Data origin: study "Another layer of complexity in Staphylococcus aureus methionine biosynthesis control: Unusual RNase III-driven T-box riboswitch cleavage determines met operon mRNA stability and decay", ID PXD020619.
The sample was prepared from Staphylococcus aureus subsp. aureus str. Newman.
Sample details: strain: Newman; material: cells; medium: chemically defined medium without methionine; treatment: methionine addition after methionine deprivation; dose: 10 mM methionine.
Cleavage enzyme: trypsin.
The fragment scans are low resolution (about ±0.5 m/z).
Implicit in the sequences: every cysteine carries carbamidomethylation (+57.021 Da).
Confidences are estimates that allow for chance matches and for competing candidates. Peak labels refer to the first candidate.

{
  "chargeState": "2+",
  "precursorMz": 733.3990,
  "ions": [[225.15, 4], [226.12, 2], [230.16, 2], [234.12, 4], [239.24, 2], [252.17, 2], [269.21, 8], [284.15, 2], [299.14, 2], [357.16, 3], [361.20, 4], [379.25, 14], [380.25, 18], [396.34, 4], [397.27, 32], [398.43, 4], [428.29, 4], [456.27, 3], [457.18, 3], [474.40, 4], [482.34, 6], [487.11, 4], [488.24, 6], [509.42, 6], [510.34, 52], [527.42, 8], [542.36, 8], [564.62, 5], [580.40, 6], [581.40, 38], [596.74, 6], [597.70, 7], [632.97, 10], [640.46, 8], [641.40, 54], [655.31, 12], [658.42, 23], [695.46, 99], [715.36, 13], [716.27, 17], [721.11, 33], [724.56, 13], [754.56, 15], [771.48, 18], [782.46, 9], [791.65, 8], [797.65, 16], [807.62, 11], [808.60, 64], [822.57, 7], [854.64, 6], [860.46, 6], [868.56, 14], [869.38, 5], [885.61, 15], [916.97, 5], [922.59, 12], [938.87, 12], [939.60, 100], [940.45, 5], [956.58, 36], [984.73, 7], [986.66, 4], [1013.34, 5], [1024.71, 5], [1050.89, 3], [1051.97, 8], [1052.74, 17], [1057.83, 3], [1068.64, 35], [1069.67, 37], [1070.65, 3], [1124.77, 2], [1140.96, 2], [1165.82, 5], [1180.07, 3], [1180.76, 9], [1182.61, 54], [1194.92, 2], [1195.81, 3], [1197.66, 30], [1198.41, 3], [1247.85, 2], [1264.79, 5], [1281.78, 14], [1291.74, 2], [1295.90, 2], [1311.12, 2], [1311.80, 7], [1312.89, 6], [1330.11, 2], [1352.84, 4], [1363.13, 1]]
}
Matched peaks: y2 = 269.21, b3 = 284.15, y3-H2O = 379.25, y3-NH3 or b4-H2O = 380.25, y3 = 397.27, b5-H2O = 509.42, y4 = 510.34, b5 = 527.42, y5 = 581.40, b6-H2O = 640.46, y11 2+ or b6-NH3 = 641.40, b6 = 658.42, y6 = 695.46, precursor-H2O 2+ = 724.56, b7 = 771.48, y7 = 808.60, b8-NH3 = 868.56, b8-NH3 isotope = 869.38, b8 = 885.61, y8-NH3 = 922.59, y8 = 939.60, y8 isotope = 940.45, b9 = 956.58, y9 = 1068.64, b10 = 1069.67, b10 isotope = 1070.65, b11-NH3 = 1180.76, y10 = 1182.61, b11 = 1197.66, y11-NH3 = 1264.79, y11 = 1281.78, b12 = 1311.80, b12 isotope = 1312.89, y12 = 1352.84
Candidate sequences:
- LAVNEMLNAIQNK(+8) - 0.99
Elemental formula: C56[13C]6H108N16[15N]2O20S; Theoretical neutral mass: 1464.7850 Da; Precursor error: -1.1 ppm; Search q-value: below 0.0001; Protein match: Protein/nucleic acid deglycase HchA (hchA, A6QEK3); Location: 280-292; Organism: Staphylococcus aureus; Stretches of unproven order: none